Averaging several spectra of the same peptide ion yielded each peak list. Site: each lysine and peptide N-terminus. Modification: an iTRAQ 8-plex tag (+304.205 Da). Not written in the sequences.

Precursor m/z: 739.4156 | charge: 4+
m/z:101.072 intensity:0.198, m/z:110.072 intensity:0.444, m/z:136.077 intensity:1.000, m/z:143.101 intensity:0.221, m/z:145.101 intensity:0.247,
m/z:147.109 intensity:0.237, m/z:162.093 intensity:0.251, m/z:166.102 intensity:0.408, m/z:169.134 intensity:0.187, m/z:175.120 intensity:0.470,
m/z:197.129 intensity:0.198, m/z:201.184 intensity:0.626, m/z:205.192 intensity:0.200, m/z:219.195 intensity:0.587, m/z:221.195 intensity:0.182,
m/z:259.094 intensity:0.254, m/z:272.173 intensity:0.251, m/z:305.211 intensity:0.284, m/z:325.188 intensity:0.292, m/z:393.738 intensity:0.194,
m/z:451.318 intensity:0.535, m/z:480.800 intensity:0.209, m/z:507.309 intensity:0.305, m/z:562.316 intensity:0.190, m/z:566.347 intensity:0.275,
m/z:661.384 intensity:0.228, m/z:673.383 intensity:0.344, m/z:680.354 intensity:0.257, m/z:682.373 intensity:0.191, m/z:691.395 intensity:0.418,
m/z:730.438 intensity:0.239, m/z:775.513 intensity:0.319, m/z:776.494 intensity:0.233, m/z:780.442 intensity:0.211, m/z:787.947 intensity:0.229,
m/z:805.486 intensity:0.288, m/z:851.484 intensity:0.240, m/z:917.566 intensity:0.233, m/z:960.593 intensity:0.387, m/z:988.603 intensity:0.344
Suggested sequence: TTPSIIAYTQDGETLVGQPAKR
Posterior probability: 0.90
PTMs: only the fixed ones; Monoisotopic mass: 2953.6334 Da; Cleavages seen: 9 of 21; Taxon: Escherichia coli; Residues whose order the peaks leave open: T1-T2, P3-S4, Y8-Q10, G12-V16, G17-Q18, P19-K21
Peaks accounted for: 101.072 -> imm Q, 136.077 -> imm Y, 175.120 -> y1, 305.211 -> cleaved tag, 480.800 -> y6^2, 507.309 -> b2, 673.383 -> b4-18, 691.395 -> b4, 730.438 -> y11^2, 775.513 -> y4, 787.947 -> y12^2, 917.566 -> b6, 960.593 -> y6, 988.603 -> b7

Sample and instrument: The sample was sourced from Escherichia coli. Fragmented by HCD.